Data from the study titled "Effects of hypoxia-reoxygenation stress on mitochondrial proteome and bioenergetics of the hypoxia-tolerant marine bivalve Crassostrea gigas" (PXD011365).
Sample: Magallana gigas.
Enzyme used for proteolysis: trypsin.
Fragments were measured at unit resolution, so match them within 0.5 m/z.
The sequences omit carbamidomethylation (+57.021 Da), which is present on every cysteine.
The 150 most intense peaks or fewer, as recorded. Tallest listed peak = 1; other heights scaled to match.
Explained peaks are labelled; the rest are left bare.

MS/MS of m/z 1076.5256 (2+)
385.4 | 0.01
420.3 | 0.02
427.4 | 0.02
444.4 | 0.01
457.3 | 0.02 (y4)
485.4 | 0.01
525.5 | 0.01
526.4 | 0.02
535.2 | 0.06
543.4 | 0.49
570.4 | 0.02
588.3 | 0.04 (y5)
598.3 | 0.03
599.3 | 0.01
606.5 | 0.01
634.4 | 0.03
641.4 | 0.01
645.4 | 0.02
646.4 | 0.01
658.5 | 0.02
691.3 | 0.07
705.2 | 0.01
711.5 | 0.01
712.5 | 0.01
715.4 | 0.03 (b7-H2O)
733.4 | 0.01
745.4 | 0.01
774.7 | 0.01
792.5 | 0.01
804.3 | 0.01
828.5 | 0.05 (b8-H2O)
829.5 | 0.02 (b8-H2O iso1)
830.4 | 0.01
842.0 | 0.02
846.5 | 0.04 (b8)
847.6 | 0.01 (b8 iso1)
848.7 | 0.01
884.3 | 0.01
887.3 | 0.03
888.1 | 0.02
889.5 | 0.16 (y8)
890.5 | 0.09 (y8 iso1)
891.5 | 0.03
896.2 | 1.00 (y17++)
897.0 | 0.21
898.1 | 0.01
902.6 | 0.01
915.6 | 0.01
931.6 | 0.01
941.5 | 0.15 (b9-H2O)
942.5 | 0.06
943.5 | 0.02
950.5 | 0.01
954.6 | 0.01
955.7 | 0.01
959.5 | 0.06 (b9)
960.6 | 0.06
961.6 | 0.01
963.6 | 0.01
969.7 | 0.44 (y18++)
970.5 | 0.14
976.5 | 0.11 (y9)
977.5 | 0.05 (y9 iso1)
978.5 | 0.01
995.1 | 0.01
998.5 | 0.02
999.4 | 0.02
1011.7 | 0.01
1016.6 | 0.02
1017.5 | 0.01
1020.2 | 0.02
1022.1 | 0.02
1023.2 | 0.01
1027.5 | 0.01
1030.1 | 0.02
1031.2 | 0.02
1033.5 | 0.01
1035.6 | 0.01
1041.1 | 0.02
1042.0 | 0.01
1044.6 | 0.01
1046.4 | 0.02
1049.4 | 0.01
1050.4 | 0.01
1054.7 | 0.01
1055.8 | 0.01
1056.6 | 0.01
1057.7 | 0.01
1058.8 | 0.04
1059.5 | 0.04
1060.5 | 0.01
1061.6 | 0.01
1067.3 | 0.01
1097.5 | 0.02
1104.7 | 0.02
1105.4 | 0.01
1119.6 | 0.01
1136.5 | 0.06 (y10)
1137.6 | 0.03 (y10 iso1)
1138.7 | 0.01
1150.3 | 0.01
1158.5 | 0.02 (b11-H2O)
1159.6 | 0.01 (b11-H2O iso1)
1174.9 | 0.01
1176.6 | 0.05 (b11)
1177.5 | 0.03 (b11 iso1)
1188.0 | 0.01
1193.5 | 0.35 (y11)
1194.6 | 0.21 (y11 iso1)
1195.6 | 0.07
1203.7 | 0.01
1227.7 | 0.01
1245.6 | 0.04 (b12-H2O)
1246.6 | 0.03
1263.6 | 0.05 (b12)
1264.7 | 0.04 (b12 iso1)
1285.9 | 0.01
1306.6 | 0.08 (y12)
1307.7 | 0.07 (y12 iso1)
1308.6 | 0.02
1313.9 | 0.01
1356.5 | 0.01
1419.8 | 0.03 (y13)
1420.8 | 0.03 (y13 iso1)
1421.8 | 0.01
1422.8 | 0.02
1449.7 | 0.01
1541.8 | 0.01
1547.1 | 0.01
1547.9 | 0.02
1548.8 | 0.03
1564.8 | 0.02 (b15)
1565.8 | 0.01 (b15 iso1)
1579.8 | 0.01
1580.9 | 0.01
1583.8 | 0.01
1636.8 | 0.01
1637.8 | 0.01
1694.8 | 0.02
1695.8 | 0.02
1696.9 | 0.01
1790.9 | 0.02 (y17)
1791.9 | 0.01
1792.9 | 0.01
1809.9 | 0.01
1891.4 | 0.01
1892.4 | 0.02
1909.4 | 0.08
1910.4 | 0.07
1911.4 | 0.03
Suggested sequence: LTFPGGCLIGCSPGFMNVPK (confidence 0.99)
Elemental formula: C96H150N24O26S3; Calculated mass: 2151.0315 Da; Explained intensity: 54%; Bonds covered: 10 of 19; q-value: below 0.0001; Neutral mass: 2151.037 Da